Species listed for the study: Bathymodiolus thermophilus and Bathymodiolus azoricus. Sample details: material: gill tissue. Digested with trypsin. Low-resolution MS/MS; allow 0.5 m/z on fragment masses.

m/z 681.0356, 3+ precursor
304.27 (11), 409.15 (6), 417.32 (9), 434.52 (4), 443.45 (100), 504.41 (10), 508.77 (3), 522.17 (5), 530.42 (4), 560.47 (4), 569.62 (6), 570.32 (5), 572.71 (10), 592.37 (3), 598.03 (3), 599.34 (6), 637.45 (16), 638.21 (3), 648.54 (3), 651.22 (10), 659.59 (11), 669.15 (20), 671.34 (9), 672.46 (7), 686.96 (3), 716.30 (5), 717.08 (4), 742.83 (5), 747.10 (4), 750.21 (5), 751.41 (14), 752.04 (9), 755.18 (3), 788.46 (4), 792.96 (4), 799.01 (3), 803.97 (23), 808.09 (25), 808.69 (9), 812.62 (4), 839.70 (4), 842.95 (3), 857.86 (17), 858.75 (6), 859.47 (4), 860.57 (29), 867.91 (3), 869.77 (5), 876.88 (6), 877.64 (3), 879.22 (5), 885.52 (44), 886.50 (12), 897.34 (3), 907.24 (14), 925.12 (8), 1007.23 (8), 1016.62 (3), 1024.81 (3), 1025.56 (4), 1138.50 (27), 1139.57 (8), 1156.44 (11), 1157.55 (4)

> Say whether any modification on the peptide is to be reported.
Negative.

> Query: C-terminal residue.
R = arginine.

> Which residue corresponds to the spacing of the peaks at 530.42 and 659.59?
The difference is 129.17, which corresponds to glutamate (E), residue mass 129.04.

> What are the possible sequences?
* EVVVLEVEKMPEEILER, 0.99

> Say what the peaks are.
304.27  y2
417.32  y3
443.45  y7^2
504.41  b9-18^2
508.77  y8^2
530.42  y4
572.71  y9^2
637.45  y10^2
659.59  y5
686.96  y11^2
751.41  y12^2
788.46  y6
803.97  b14-18^2
808.09  y13^2
857.86  y14^2
860.57  b15-18^2
869.77  b15^2
885.52  y7
886.50  y7 iso1
907.24  y15^2
925.12  b16-18^2
1016.62  y8
1025.56  b9
1156.44  b10
1157.55  b10 iso1

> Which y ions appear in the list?
y2, y3, y4, y5, y6, y7, y8, y9, y10, y11, y12, y13, y14 and y15.

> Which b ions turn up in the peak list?
b9, b10 and b15.

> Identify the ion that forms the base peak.
That peak, m/z 443.45, is y7^2: the last 7 residues (PEEILER), charge 2+.